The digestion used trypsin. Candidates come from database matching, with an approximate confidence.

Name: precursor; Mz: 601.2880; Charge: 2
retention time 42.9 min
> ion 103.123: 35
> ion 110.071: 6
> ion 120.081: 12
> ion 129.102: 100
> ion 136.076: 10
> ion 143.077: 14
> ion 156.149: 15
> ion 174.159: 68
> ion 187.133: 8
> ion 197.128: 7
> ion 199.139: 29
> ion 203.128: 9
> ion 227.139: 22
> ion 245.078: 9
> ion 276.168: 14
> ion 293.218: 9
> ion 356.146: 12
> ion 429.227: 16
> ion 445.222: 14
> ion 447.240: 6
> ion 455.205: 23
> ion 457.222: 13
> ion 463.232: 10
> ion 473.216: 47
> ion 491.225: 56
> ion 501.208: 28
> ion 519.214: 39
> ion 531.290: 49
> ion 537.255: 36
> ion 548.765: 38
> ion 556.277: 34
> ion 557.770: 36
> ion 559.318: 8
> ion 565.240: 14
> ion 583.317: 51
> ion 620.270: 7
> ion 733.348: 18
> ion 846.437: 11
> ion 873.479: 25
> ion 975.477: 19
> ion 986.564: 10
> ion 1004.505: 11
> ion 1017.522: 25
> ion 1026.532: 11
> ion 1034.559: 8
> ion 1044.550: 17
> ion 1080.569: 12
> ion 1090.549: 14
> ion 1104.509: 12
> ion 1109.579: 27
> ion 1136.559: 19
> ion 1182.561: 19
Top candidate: PEEILNDDTR, very likely, 90%
Modifications: none
Elemental formula: C49H80N14O21
Calculated mass: 1200.5622 Da
Matched intensity: 8%
Neutral mass: 1200.561 Da
Specificity: one end was not made by the enzyme
Residues the ladder does not order: N6-D8, T9-R10
Labelled peaks: [(276.17, "y(2)"), (356.15, "b(3)"), (620.27, "y(5)"), (733.35, "y(6)"), (846.44, "y(7)"), (975.48, "y(8)"), (1104.51, "y(9)")]